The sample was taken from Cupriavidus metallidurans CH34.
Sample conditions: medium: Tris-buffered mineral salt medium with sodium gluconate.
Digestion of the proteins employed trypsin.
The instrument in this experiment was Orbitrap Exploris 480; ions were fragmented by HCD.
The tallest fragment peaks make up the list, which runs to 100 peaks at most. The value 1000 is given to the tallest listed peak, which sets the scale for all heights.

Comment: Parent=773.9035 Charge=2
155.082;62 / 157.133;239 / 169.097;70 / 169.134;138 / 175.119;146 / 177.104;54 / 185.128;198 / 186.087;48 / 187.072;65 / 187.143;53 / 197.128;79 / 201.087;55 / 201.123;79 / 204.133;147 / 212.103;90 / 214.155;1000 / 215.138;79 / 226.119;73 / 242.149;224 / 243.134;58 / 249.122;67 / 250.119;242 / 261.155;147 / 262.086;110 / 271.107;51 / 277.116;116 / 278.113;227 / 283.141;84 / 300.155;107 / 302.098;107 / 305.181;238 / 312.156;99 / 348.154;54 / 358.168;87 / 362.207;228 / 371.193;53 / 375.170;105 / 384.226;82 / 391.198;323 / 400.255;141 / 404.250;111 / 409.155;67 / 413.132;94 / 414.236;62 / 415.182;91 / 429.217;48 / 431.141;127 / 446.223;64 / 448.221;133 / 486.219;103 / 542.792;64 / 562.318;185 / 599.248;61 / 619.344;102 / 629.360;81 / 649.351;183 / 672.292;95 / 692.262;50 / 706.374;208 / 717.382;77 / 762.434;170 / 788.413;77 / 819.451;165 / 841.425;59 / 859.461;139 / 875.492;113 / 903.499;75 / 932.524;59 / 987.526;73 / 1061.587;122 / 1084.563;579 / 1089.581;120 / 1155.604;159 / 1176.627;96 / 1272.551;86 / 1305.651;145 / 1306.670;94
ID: (+57.02)-ALEDGEIISGTVTGK, medium
Precursor neutral mass: 1545.792 Da
What each peak is: 204.133: y2 | 305.181: y3 | 404.250: y4 | 562.318: y6 | 649.351: y7 | 762.434: y8 | 1061.587: y11 | 1305.651: y13 | 242.149: b2 | 371.193: b3 | 486.219: b4 | 987.526: y10-NH3 | 214.155: a2 | 300.155: internal-GEI | 302.098: internal-EDG | 415.182: internal-LEDG | 431.141: internal-EDGE